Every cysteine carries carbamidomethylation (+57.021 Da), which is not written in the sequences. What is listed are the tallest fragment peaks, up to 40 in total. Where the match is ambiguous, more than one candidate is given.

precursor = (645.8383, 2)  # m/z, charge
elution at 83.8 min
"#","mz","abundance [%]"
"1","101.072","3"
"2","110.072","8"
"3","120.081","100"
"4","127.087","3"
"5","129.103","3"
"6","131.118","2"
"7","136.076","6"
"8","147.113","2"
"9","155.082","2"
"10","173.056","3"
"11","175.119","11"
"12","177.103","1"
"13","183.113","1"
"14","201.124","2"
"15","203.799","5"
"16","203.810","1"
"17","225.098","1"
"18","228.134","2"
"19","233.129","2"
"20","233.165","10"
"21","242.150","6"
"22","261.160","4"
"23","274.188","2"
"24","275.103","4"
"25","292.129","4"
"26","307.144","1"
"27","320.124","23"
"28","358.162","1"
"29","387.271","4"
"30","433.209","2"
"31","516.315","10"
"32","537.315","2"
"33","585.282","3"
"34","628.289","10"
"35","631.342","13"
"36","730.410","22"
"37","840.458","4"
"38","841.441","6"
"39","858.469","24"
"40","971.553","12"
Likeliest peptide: DGFLQVDELVR (99%)
Elemental formula: C57H91N15O19; Theoretical neutral mass: 1289.6616 Da; Error: +0.4 ppm; Matched intensity: 81%; Bond coverage: 9 of 10
Peak annotations: 101.072 [immonium Q], 120.081 [immonium F], 173.056 [b2], 175.119 [y1], 228.134 [internal QV], 233.165 [internal FL-CO], 242.150 [internal LQ], 261.160 [internal FL], 274.188 [y2], 292.129 [a3], 320.124 [b3], 358.162 [internal DEL], 387.271 [y3], 433.209 [b4], 516.315 [y4], 631.342 [y5], 730.410 [y6], 840.458 [y7-H2O], 841.441 [y7-NH3], 858.469 [y7], 971.553 [y8]

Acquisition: The proteins were cleaved with trypsin. MS used: Q Exactive.